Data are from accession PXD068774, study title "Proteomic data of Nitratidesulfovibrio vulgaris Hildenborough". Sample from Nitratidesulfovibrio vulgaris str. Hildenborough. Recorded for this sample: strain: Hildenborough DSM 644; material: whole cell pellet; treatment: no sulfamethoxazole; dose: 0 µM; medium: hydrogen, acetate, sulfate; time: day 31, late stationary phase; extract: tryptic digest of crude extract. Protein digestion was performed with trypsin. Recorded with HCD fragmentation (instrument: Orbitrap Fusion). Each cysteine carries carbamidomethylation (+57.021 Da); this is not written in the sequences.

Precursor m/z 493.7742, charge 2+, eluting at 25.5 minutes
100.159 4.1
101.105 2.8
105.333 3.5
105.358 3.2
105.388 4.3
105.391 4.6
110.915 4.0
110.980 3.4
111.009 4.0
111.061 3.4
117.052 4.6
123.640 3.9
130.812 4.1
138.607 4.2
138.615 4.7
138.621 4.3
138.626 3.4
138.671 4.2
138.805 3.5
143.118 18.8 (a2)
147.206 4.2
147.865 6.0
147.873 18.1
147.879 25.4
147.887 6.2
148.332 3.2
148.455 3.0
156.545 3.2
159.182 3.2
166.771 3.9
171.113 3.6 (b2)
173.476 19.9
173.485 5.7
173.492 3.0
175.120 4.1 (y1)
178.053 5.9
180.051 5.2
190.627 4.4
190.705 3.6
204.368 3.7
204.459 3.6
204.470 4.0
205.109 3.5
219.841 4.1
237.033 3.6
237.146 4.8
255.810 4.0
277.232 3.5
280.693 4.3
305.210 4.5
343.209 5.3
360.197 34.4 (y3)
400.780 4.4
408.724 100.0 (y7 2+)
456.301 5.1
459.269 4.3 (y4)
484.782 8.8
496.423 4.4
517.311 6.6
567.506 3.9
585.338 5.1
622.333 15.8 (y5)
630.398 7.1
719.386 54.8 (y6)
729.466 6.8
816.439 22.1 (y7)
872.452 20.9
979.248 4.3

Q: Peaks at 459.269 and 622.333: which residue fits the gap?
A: The gap equals 163.064 and corresponds to tyrosine (Y), which has a residue mass of 163.063.

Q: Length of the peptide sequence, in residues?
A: 9 residues.

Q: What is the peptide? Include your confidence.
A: AVPPYVQGR [0.99]

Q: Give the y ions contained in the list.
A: y1, y3, y4, y5, y6 and y7.

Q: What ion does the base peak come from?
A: At m/z 408.724 the ion is y7 2+, which denotes the last 7 residues (PPYVQGR), charge 2+.

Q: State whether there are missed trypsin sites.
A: There are none.

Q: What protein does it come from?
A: Yip1 domain-containing protein (DVU_0859, Q72DS0), residues 222 to 230.